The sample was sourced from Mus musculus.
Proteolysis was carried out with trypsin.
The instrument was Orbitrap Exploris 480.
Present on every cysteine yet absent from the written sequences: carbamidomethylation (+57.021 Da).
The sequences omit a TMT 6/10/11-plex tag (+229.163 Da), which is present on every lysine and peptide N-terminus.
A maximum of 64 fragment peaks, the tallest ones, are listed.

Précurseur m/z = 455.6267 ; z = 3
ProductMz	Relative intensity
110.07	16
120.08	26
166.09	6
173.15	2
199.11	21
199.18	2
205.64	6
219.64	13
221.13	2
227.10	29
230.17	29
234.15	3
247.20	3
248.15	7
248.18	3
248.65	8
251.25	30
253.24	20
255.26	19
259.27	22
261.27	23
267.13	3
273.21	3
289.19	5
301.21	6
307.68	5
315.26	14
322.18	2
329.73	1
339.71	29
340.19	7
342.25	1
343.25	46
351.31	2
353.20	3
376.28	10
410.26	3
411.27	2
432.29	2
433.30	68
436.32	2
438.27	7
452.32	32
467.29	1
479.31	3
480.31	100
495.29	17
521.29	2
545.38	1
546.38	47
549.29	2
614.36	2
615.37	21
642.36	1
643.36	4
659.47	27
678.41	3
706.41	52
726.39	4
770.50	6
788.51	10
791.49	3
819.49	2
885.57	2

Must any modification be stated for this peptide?
No reportable modification.

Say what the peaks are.
376.28: y1
433.30: y2
546.38: y3
659.47: y4
788.51: y5
343.25: b1
289.19: b3++
706.41: b4
819.49: b5
770.50: y5-H2O
315.26: a1
678.41: a4
791.49: a5
110.07: immonium H
230.17: intact tag

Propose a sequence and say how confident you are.
1. LPHELLGK | 95%

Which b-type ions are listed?
b1, b3, b4 and b5.

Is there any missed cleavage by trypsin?
Missed sites: 0.

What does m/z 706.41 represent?
mz=706.41; ion=b4; description=the first 4 residues (LPHE), charge 1+